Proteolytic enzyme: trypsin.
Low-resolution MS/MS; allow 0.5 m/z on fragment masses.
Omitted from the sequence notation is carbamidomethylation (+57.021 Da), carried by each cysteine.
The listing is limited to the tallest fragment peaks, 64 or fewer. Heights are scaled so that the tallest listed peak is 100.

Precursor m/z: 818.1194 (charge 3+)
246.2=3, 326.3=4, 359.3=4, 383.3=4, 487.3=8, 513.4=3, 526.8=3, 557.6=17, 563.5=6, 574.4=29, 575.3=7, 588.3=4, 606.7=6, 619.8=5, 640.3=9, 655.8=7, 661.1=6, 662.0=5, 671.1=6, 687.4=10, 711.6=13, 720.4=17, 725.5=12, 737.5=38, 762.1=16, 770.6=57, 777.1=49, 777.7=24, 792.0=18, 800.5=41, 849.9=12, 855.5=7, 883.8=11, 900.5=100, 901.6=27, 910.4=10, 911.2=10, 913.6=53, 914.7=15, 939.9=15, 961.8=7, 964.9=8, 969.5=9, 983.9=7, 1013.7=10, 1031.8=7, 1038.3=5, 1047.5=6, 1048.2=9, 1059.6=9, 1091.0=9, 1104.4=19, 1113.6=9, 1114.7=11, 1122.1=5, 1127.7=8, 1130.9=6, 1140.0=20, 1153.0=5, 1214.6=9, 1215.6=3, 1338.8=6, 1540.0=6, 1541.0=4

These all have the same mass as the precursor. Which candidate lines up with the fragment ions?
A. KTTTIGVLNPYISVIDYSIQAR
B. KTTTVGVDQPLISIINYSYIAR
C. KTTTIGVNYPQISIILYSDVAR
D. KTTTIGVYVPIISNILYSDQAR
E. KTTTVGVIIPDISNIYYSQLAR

E

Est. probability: 99%
Ion assignments:
mz,ion
246.2,y2
359.3,y3
487.3,y4
513.4,b5-18
563.5,b11(2+)
574.4,y5
575.3,y5 iso1
588.3,b6
687.4,b7
711.6,b14-18(2+)
720.4,y6-17 or b14(2+)
737.5,y6
770.6,y13(2+)
777.1,b15(2+)
800.5,b8
883.8,y15(2+)
900.5,y7
901.6,y7 iso1
913.6,b9
914.7,b9 iso1
939.9,b17(2+)
961.8,y17(2+)
983.9,b18(2+)
1013.7,y8
1047.5,b19(2+)
1104.4,b20(2+)
1127.7,y9
1130.9,b21-18(2+)
1140.0,b21(2+)
1214.6,y10
1215.6,y10 iso1
1540.0,y13
1541.0,y13 iso1